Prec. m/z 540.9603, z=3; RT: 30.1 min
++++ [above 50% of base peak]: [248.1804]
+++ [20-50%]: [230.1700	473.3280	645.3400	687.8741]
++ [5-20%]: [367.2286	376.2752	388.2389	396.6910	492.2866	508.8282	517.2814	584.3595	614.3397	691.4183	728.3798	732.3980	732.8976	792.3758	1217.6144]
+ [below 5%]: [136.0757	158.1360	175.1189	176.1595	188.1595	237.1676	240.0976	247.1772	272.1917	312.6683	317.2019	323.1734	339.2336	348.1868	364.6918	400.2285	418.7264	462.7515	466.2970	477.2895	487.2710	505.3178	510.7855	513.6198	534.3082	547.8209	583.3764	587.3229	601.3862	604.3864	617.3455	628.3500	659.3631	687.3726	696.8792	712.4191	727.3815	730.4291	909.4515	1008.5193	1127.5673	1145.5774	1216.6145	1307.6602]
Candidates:
1. (+229.16)-SAEQM(+15.99)VEQPK(+229.16) - 0.99
PTMs: a TMT 6/10/11-plex tag on the N-terminus, oxidation on M5 and a TMT 6/10/11-plex tag on K10
Cleavages seen: 9 of 9
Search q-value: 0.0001
Peak assignments: y1 = 376.2752, y2 = 473.3280, y2^2 = 237.1676, y3 = 601.3862, y4 = 730.4291, b1 = 317.2019, b2 = 388.2389, b3 = 517.2814, b4 = 645.3400, b5 = 792.3758, y3-18 = 583.3764, y3-17 = 584.3595, y4-18 = 712.4191, y8-17 = 1216.6145, b5-64 = 728.3798, a4 = 617.3455, cleaved tag = 230.1700

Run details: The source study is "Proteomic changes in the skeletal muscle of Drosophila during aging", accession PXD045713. The sample originates from Drosophila melanogaster. Conditions of this sample: run type: fraction series; strain: w1118; material: thorax (skeletal muscle), male; mixed conditions: age 1 week and 8 weeks; fraction: 6. Digestion was done with trypsin. The spectra come from Orbitrap Fusion, and fragmentation was by HCD.